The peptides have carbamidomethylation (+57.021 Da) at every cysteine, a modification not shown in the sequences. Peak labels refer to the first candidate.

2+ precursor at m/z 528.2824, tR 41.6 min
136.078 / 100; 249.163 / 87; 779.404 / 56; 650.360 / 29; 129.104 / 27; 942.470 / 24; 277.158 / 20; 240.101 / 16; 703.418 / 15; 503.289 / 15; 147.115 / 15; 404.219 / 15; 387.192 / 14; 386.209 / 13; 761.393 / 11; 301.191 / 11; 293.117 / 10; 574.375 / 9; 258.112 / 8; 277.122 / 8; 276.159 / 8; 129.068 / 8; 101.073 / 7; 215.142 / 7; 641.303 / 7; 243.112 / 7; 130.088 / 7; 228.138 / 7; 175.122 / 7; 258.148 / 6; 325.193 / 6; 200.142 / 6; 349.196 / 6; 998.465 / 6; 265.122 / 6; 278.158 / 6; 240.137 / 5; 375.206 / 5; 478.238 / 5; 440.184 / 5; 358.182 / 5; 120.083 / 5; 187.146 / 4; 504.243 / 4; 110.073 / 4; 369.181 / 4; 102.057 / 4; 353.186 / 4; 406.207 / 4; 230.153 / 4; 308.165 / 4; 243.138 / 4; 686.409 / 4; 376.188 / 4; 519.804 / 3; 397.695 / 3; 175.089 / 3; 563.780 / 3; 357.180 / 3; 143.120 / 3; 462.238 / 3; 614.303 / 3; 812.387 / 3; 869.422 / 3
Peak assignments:
147.115: y1
276.159: y2
404.219: y3
503.289: y4
650.360: y5
779.404: y6
942.470: y7
277.158: b2
406.207: b3
129.104: y1-H2O
130.088: y1-NH3
258.148: y2-H2O
386.209: y3-H2O
387.192: y3-NH3
761.393: y6-H2O
249.163: a2
200.142: int VQ-CO
228.138: int VQ
240.101: int QE-H2O
258.112: int QE
265.122: int YE-CO
277.122: int EF
293.117: int YE
357.180: int VQE
375.206: int FVQ
440.184: int YEF
101.073: imm. Q
102.057: imm. E
120.083: imm. F
136.078: imm. Y
Match: LYEFVQEK, confident, 99%
Formula: C50H74N10O15; Calculated monoisotopic mass: 1054.5335 Da; Error: +15.8 ppm; Share of listed intensity explained: 75%; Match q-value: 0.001; Protein: Primosomal protein DnaI (dnaI, A0AAW9JTC8); Position in protein: 57-64; Species: Carnobacterium maltaromaticum
Probably co-isolated: AGNITKEDLYEAMK (3+, m/z 528.28): b2 129.068, b3 243.112, y2 278.158, y3 349.196, y4 478.238, y5 641.303, y7 869.422, y8 998.465

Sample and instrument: The sample: material: bacterial cells; medium: meat simulation medium; time: exponential growth phase. The protease used was trypsin. For these measurements the instrument was Q Exactive HF-X and fragmentation was done by HCD.